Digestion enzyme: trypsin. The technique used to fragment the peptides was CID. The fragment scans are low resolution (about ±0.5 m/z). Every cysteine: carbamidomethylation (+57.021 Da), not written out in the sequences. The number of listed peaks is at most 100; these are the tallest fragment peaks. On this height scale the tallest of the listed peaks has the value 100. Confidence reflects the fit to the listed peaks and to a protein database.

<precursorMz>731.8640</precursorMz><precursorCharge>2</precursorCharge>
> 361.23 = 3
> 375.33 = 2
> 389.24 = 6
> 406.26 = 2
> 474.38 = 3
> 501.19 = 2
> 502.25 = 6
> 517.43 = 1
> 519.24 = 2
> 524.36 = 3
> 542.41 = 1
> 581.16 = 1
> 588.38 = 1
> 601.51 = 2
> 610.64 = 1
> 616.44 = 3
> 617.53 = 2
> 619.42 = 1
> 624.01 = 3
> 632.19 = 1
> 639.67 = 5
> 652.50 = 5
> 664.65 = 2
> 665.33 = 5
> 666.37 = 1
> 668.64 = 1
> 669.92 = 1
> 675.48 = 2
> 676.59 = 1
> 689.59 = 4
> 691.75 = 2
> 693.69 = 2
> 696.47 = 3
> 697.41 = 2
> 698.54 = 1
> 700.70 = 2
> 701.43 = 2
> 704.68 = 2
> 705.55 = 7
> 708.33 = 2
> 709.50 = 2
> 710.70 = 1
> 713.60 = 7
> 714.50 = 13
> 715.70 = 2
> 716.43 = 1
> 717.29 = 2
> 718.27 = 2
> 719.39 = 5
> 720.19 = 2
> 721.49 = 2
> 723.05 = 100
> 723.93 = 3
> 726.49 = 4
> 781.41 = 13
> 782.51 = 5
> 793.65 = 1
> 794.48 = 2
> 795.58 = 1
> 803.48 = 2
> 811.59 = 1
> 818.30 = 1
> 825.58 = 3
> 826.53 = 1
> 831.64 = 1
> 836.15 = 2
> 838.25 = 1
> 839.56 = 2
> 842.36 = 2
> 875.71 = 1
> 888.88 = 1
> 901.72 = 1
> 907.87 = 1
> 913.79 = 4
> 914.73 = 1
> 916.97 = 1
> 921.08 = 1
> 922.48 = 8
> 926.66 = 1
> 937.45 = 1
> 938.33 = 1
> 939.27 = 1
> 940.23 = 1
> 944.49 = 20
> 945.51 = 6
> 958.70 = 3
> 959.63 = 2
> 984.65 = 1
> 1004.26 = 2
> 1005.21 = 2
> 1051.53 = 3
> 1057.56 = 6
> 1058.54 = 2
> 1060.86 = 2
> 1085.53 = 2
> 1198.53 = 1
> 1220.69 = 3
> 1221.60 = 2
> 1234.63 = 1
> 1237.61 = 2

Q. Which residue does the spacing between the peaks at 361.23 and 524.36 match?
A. Observed difference: 163.13. Matching residue: tyrosine (Y). Residue mass: 163.06.

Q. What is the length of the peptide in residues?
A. A total of 11 residues.

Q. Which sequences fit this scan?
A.
1. QNYLYEQYLTK (near certain)

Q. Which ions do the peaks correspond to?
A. 361.23 = y3, 389.24 = b3-NH3, 406.26 = b3, 502.25 = b4-NH3, 524.36 = y4, 652.50 = y5, 665.33 = b5-NH3, 666.37 = b5-NH3 isotope, 723.05 = p-H2O++, 781.41 = y6, 782.51 = y6 isotope, 922.48 = b7-NH3, 944.49 = y7, 945.51 = y7 isotope, 1057.56 = y8, 1058.54 = y8 isotope, 1220.69 = y9, 1221.60 = y9 isotope

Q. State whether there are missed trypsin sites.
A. It has none.

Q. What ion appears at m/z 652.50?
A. Assignment for m/z 652.50: y5, i.e. the last 5 residues (QYLTK), charge 1+.